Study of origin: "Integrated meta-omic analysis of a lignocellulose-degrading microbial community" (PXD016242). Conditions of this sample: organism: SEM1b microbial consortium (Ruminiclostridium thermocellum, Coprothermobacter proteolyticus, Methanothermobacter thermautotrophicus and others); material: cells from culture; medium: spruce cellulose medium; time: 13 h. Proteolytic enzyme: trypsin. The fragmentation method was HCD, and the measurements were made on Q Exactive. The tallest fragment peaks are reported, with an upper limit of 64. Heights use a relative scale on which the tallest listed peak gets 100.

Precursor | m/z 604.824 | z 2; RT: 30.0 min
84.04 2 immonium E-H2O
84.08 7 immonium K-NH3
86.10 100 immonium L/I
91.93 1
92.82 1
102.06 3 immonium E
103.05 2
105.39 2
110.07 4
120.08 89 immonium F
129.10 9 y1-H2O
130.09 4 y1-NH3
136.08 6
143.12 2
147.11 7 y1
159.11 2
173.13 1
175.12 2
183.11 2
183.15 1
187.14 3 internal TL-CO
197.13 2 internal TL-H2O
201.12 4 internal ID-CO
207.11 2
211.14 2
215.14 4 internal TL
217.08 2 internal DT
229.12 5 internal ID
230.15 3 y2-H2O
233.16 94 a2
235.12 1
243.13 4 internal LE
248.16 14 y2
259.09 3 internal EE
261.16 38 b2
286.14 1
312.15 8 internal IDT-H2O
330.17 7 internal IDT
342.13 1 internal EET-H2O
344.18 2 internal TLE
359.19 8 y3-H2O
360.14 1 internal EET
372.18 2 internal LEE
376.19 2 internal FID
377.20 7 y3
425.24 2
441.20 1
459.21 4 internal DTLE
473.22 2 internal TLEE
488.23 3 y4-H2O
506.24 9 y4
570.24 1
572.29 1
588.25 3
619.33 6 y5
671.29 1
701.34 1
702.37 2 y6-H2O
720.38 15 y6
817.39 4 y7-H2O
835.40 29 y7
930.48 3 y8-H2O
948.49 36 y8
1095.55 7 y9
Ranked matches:
1. LFIDTLEETK, high, 99%
Molecular formula: C55H89N11O19
Theoretical neutral mass: 1207.6336 Da
Share of listed intensity explained: 93%
Cleavages seen: 9 of 9
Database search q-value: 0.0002
From protein: Glycosyl transferase group 1 (Cthe_3114, A3DK30)
Position in protein: 375-384
Taxon: Acetivibrio thermocellus
Measured neutral mass: 1207.633 Da